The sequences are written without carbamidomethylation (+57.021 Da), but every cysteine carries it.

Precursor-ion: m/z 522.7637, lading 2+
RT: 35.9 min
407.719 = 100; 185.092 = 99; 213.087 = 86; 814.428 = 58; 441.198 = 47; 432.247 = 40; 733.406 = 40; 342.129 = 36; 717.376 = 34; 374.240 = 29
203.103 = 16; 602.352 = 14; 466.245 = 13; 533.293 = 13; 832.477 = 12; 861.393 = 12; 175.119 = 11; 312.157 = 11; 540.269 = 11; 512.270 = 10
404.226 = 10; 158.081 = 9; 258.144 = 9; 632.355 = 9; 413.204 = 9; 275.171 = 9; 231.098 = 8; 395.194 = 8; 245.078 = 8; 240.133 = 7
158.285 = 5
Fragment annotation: {"y2 +QK": 275.171, "y3 +V": 374.240, "y5 +EV": 602.352, "y6 +D": 717.376, "y7 +P": 814.428, "y7++": 407.719, "b2 +ET": 231.098, "y2-NH3": 258.144, "b2-H2O": 213.087, "a2": 203.103, "int. DE": 245.078, "int. PDE": 342.129, "int. PDEV": 441.198, "int. PDEVV": 540.269}
Peptide call: ETPDEVVQK
Reliability: 99%
Modified residues: none; Molecular formula: C44H73N11O18; Precursor error: -0.6 ppm; Species: Pseudomonas aeruginosa; Observed mass: 1043.513 Da; Residues the ladder does not order: E1-T2, E5-V6, Q8-K9
Probable co-eluting peptide: DPVTVTPSTK [z=2] - b3 312.157, b4 413.204, y4 432.247, b5 512.270, y5 533.293, y7 733.406, y8 832.477

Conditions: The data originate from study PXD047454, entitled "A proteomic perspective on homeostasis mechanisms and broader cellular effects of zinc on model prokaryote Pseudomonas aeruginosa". Organism of origin: Pseudomonas aeruginosa PAO1. Proteomic study of how zinc availability affects Pseudomonas aeruginosa, comparing cultures grown in M9 minimal medium with or without 14.2 µM added Zn2+. Strain MPAO1 and a cntM knockout unable to make the zinc-complexing metabolite pseudopaline were used, with biological triplicates analysed by both DDA and DIA. Recorded for this sample: material: cells; medium: M9 minimal medium; time: 16 h (mid-log phase). Digestion of the proteins employed trypsin. The mass spectrometer used for acquisition was Q Exactive.